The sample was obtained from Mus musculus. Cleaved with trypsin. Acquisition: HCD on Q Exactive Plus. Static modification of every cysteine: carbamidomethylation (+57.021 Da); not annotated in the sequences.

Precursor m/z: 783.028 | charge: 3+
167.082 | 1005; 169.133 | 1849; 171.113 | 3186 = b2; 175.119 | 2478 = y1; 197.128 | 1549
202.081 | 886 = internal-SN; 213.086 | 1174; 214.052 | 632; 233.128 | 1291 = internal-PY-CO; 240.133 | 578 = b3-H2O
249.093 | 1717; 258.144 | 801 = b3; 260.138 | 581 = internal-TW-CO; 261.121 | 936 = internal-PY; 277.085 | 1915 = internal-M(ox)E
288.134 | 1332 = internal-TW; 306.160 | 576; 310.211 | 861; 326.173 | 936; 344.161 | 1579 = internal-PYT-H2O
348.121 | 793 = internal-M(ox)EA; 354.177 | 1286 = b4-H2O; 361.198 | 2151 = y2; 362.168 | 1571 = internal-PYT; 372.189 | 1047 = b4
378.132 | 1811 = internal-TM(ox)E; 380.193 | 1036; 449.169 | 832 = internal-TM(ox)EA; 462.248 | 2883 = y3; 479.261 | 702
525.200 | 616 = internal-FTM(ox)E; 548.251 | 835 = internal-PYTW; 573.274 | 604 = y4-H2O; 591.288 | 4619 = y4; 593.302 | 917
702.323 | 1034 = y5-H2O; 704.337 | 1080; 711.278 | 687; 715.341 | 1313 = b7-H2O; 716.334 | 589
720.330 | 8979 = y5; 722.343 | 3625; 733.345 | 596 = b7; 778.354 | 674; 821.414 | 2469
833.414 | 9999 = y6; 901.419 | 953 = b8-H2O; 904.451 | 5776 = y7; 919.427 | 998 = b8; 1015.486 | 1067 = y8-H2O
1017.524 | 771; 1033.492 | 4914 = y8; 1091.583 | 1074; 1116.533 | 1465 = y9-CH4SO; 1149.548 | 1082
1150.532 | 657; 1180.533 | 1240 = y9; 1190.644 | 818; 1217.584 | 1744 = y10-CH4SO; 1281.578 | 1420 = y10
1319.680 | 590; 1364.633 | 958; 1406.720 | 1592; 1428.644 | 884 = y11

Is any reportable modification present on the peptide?
Yes, it has oxidation on M11.

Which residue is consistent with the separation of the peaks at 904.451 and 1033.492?
Gap 129.041: glutamate (E), residue mass 129.043.

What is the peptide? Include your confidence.
VASNPYTWFTM(ox)EALEETWR, probability 0.99

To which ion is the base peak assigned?
The peak at m/z 833.414 is assigned to y6, which represents the last 6 residues (LEETWR), charge 1+.

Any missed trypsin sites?
No missed sites.

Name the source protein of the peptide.
Spectrin alpha chain, non-erythrocytic 1 (Sptan1, P16546), residues 2162 to 2180.

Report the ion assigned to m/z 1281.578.
The ion at m/z 1281.578 is y10, corresponding to the last 10 residues (TMEALEETWR), charge 1+.